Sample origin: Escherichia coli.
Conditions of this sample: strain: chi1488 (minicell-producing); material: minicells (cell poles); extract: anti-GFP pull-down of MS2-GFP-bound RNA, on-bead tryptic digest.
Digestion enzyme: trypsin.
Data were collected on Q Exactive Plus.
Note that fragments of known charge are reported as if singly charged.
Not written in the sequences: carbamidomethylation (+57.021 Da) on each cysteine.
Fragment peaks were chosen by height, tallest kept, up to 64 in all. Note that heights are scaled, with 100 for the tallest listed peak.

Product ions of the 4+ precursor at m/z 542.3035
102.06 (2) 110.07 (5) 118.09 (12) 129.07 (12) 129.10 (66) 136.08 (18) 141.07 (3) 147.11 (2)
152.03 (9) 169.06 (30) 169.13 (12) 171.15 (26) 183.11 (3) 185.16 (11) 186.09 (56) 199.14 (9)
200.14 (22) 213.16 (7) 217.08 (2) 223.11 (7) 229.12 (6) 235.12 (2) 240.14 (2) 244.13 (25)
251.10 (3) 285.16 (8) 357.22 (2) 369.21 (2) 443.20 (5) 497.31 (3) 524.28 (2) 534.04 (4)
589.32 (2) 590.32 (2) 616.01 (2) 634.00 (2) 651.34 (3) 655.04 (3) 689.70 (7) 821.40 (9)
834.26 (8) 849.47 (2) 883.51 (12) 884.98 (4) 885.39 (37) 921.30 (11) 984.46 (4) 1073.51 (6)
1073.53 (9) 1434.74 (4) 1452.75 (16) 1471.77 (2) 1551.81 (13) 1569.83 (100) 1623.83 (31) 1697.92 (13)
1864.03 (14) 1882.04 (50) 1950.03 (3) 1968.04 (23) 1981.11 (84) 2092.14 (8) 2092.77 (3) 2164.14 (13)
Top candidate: GQVLAKPGTIKPHTKFESEV, 0.90
PTMs: none; Share of listed intensity explained: 54%; Bonds covered: 7 of 19; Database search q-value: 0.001; Protein match: Elongation factor Tu (tufA, P0A6N3); Precursor neutral mass: 2165.185 Da; Termini: one end was not made by the enzyme; Order taken from the database: G1-Q2, P7-K11, P12-E19
Identified fragments: y_1 (118.09); y_9 (1073.53); y_14 (1569.83); y_15 (1697.92); y_15^2+ (849.47); y_16^2+ (884.98); y_16^3+ (590.32); y_17 (1882.04); y_18 (1981.11); b_2 (186.09); b_3 (285.16); y_2-H2O (229.12); y_7-H2O (821.40); y_14-H2O (1551.81); y_17-H2O (1864.03); y_19-NH3 (2092.14); b_2-NH3 (169.06); int. VL-CO (185.16); int. AK (200.14); int. VL (213.16); int. ES (217.08); int. PH (235.12); int. PGTI (369.21); int. PGTIK (497.31); imm. E (102.06); imm. H (110.07)